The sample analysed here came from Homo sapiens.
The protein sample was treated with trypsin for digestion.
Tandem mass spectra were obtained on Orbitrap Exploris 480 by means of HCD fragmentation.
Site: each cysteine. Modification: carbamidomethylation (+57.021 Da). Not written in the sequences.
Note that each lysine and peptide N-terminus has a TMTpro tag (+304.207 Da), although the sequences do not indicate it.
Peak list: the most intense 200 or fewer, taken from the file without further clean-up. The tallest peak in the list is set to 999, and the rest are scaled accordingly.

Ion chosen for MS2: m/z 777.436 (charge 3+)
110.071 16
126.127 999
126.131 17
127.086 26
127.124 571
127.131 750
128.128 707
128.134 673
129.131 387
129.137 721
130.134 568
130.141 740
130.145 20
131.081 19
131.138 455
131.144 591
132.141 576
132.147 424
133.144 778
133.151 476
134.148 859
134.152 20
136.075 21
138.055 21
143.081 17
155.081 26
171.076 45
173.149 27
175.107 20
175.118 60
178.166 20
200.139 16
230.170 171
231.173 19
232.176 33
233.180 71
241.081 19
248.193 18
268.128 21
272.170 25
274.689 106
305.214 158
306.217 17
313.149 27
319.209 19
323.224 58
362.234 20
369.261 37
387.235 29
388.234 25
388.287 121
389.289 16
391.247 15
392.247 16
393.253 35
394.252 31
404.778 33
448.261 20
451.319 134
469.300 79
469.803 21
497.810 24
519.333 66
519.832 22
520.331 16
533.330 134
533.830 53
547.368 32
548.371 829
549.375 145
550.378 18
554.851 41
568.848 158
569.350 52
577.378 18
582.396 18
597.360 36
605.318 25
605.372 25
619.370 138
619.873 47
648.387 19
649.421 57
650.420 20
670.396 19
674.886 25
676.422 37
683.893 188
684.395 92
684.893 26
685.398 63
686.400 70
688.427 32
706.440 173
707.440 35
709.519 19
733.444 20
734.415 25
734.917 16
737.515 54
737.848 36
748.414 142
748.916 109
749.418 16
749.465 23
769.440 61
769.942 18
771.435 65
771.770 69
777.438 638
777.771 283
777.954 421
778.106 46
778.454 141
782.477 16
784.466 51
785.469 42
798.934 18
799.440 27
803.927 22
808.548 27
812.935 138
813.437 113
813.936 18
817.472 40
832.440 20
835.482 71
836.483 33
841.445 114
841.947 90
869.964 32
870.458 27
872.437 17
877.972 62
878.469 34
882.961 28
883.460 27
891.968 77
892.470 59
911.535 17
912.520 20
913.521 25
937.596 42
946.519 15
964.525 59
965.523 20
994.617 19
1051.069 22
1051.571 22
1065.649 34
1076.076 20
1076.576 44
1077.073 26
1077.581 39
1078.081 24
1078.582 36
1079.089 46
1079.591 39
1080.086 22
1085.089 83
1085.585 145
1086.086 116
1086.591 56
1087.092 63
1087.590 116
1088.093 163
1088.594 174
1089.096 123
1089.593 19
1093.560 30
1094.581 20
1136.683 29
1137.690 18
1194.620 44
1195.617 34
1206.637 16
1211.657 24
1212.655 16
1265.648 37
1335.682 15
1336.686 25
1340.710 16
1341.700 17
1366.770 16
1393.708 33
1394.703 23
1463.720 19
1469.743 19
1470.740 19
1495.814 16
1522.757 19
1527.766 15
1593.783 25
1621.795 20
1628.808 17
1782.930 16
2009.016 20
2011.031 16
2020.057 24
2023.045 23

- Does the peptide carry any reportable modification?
  The answer is no.

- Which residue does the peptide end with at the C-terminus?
  K = lysine.

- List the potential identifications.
    KAEGAATEEEGTPK [almost certain, 99%]

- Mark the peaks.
  - 126.127: reporter
- 126.131: reporter
- 127.124: reporter
- 127.131: reporter
- 128.128: reporter
- 128.134: reporter
- 129.131: reporter
- 129.137: reporter
- 130.134: reporter
- 130.141: reporter
- 130.145: reporter
- 131.138: reporter
- 131.144: reporter
- 132.141: reporter
- 132.147: reporter
- 133.144: reporter
- 133.151: reporter
- 134.148: reporter
- 134.152: reporter
- 143.081: AA internal
- 274.689: y2^2+
- 305.214: cleaved tag
- 306.217: cleaved tag isotope
- 369.261: b1^2+
- 404.778: b2^2+
- 451.319: y1
- 469.300: b3^2+
- 469.803: b3^2+ isotope
- 497.810: b4^2+
- 533.330: b5^2+
- 533.830: b5^2+ isotope
- 548.371: y2
- 549.375: y2 isotope
- 550.378: y2 2nd isotope
- 568.848: b6^2+
- 569.350: b6^2+ isotope
- 619.370: b7^2+
- 619.873: b7^2+ isotope
- 649.421: y3
- 650.420: y3 isotope
- 674.886: b8-H2O^2+
- 683.893: b8^2+
- 684.395: b8^2+ isotope
- 684.893: b8^2+ 2nd isotope
- 688.427: y4-H2O
- 706.440: y4
- 707.440: y4 isotope
- 709.519: a1
- 737.515: b1
- 748.414: b9^2+
- 748.916: b9^2+ isotope
- 749.418: b9^2+ 2nd isotope
- 771.435: prec-H2O^3+
- 771.770: prec-H2O^3+ isotope
- 777.438: prec^3+
- 777.771: prec^3+ isotope
- 778.106: prec^3+ 2nd isotope
- 803.927: b10-H2O^2+
- 808.548: b2
- 812.935: b10^2+
- 813.437: b10^2+ isotope
- 813.936: b10^2+ 2nd isotope
- 817.472: y5-H2O
- 832.440: b11-H2O^2+
- 835.482: y5
- 836.483: y5 isotope
- 841.445: b11^2+
- 841.947: b11^2+ isotope
- 882.961: b12-H2O^2+
- 883.460: b12-H2O^2+ isotope
- 891.968: b12^2+
- 892.470: b12^2+ isotope
- 937.596: b3
- 946.519: y6-H2O
- 964.525: y6
- 965.523: y6 isotope
- 994.617: b4
- 1065.649: b5
- 1093.560: y7
- 1136.683: b6
- 1137.690: b6 isotope
- 1194.620: y8
- 1195.617: y8 isotope
- 1265.648: y9
- 1336.686: y10
- 1366.770: b8
- 1393.708: y11
- 1394.703: y11 isotope
- 1495.814: b9
- 1522.757: y12
- 1593.783: y13
- 1782.930: b12

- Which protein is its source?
  Brain acid soluble protein 1 (BASP1, P80723), residues 25 to 38.

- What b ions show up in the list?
  b1, b2, b3, b4, b5, b6, b7, b8, b9, b10, b11 and b12.